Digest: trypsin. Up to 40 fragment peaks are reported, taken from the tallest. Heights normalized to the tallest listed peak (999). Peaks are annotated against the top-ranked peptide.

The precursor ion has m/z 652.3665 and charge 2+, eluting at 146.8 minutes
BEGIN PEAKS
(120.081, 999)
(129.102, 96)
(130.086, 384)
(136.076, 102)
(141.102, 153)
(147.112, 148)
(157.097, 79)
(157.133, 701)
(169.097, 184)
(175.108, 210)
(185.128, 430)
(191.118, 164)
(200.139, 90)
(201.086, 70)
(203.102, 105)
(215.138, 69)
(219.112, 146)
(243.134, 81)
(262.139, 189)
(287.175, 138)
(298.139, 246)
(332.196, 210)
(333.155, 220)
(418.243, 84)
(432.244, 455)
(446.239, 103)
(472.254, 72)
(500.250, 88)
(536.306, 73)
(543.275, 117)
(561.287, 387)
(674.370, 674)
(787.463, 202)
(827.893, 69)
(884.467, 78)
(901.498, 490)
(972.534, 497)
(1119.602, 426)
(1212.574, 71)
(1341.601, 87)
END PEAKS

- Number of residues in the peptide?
  The peptide has 12 residues.

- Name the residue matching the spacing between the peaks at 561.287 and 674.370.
  The gap amounts to 113.083; the matching residue is leucine or isoleucine (L/I) at residue mass 113.084.

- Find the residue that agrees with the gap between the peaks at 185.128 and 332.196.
  The two peaks differ by 147.068; this matches phenylalanine (F), residue mass 147.068.

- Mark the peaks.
  147.112: y(1), 262.139: y(2), 432.244: y(4), 561.287: y(5), 674.370: y(6), 901.498: y(8), 972.534: y(9), 1119.602: y(10), 185.128: b(2), 332.196: b(3), 129.102: y(1)-H2O, 130.086: y(1)-NH3, 543.275: y(5)-H2O, 884.467: y(8)-NH3, 500.250: b(5)-NH3, 157.133: a(2), 191.118: internal-FA-CO, 215.138: internal-IE-CO, 219.112: internal-FA, 243.134: internal-IE, 333.155: internal-FAN, 446.239: internal-LFAN, 120.081: Imm-F

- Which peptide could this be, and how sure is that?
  {"ALFANIIEGLDK": "99%"}

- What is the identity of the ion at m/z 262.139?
  The ion y(2) gives the peak at m/z 262.139; it corresponds to the last 2 residues (DK), charge 1+.

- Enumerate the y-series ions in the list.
  y1, y2, y4, y5, y6, y8, y9 and y10.